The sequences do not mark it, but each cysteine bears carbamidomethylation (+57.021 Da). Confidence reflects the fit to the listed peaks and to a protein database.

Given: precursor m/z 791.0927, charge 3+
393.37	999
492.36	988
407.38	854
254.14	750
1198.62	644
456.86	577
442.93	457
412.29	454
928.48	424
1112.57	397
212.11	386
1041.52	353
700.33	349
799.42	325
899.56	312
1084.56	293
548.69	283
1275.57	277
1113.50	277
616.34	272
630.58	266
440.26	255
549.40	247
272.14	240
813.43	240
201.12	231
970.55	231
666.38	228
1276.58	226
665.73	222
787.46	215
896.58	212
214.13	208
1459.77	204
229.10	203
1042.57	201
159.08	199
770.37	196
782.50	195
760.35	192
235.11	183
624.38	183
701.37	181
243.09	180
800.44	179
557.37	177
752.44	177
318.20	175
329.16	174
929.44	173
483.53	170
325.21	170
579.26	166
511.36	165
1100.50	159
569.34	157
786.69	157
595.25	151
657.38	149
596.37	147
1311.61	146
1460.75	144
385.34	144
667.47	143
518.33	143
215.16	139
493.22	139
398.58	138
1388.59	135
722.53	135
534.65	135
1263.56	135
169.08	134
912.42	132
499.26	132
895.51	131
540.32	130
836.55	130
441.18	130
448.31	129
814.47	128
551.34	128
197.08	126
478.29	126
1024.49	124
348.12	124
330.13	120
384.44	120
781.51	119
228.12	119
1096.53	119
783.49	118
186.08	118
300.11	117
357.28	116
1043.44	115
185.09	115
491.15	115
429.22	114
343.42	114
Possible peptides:
#1 VNDK[Label:13C(6)15N(2)]NPHVALYALEVMESVVK[Label:13C(6)15N(2)], 99%
PTMs: a heavy SILAC label on K4 and a heavy SILAC label on K21 | Molecular formula: C93[13C]12H171N23[15N]4O32S | Theoretical neutral mass: 2370.2588 Da | Precursor mass error: -1.1 ppm | Explained intensity: 43% | Backbone bonds with an ion: 15 of 20 | Organism: Homo sapiens | Residues whose order the peaks leave open: V1-N2, K4-N5, P6-H7, S18-V19, V20-K21
Identified fragments: a2 at 186.08, b2-NH3 at 197.08, b2 at 214.13, y2 at 254.14, b3 at 329.16, b7²⁺ at 407.38, y4 at 440.26, b8²⁺ at 456.86, b9²⁺ at 492.36, b10²⁺ at 548.69, y5 at 569.34, b5 at 579.26, b12²⁺ at 665.73, y6 at 700.33, y6 iso1 at 701.37, b13²⁺ at 722.53, y7 at 799.42, y7 iso1 at 800.44, b7 at 813.43, b7 iso1 at 814.47, b15²⁺ at 836.55, b8 at 912.42, y8 at 928.48, y8 iso1 at 929.44, y9-NH3 at 1024.49, y9 at 1041.52, y9 iso1 at 1042.57, b10 at 1096.53, y10 at 1112.57, y10 iso1 at 1113.50, y11 at 1275.57, y11 iso1 at 1276.58, y13 at 1459.77, y13 iso1 at 1460.75

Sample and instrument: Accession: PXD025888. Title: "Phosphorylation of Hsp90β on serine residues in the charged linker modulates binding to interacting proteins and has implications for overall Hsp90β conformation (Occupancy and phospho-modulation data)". The specimen is from Homo sapiens. Which instrument? Orbitrap Fusion. Fragment tolerance: 0.5 m/z.